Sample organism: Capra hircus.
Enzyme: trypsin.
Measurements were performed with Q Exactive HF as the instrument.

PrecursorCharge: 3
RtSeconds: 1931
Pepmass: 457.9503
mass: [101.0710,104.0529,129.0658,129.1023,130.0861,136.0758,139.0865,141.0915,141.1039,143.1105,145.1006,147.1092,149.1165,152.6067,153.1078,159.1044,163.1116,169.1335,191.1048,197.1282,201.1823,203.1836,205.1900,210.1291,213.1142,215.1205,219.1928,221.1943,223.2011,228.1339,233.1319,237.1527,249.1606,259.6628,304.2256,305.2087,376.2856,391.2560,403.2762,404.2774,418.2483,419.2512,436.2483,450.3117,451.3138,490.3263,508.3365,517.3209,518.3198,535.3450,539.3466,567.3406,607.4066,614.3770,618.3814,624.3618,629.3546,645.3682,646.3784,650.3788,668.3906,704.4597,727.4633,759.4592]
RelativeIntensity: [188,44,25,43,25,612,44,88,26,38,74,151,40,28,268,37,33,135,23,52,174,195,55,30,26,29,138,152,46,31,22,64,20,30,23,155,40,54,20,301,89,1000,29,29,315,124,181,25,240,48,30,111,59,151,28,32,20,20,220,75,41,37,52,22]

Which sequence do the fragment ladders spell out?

Precursor m/z = 457.9503, charge = 3+, neutral mass = 1370.829 Da.

From the C-terminus, the y series, with water plus one proton (19.018) as its origin:
y1 451.3138: +432.2960 = K(+304.21)
y2 508.3365: +57.0227 = G
y3 607.4066: +99.0701 = V
y4 704.4597: +97.0531 = P
Going from the last y ion to the whole peptide (MH+): 667.38 = a gap that this step does not resolve

b ladder (N-terminus first), start = proton (1.007):
b1 404.2774: +403.2701 = V with the terminal +304.21
b2 567.3406: +163.0632 = Y
b3 668.3906: +101.0500 = T

The assignment is [+304.2054]-VYTPVGK[+304.2054], and calculation gives its mass as 1370.838 Da.

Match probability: 0.99
Annotation:
451.31: y1
508.34: y2
607.41: y3
704.46: y4
404.28: b1
567.34: b2
668.39: b3
490.33: y2-H2O
650.38: b3-H2O
376.29: a1
539.35: a2
136.08: imm Y
305.21: whole tag